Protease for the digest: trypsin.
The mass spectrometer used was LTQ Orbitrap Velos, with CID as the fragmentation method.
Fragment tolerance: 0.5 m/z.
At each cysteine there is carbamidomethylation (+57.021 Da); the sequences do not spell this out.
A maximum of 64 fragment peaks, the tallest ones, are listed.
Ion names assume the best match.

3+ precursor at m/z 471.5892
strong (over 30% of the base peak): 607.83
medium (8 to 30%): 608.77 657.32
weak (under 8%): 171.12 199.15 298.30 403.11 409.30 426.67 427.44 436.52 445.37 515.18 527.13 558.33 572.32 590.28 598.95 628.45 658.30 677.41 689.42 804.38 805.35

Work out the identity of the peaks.
a2 (171.12), b2 (199.15), y10-H2O++ (598.95), y10++ (607.83), y11++ (657.32)

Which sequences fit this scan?
VVANSK[Label:13C(6)15N(2)]ESYELR[Label:13C(6)15N(4)], 0.99